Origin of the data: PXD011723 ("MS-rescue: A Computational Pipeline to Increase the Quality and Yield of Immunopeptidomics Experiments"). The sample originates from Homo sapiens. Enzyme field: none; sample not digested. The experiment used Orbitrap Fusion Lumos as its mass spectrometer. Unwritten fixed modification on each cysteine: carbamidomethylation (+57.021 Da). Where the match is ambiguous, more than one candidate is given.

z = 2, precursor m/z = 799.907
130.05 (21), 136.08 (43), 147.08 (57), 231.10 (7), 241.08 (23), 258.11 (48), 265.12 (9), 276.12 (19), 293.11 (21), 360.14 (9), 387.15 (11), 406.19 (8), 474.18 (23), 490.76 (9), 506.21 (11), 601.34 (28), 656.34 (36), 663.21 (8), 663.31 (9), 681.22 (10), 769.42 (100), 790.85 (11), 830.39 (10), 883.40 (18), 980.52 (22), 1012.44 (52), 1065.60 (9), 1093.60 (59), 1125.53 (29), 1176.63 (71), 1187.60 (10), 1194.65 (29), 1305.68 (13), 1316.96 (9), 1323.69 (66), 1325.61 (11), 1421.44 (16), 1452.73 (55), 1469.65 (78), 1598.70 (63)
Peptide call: YEILHLPNLTEEQ
Conf.: 99%
Other contenders: nothing close
Modifications: none; Matched intensity: 64%; Cleavages seen: 9 of 12; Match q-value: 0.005; Taxon: Staphylococcus aureus; Measured neutral mass: 1597.799 Da; Residues whose order the peaks leave open: Y1-E2, L4-H5, P7-N8
Assigned peaks: y1-NH3 (130.05); immonium Y (136.08); y1 (147.08); int. TE (231.10); y2-H2O (258.11); a2 (265.12); y2 (276.12); b2 (293.11); int. TEE (360.14); y3-H2O (387.15); b3 (406.19); b8^2+ (490.76); y4 (506.21); b5 (656.34); b6 (769.42); y7 (830.39); b8 (980.52); b9 (1093.60); b10-H2O (1176.63); b10 (1194.65); b11-H2O (1305.68); b11 (1323.69); b12 (1452.73)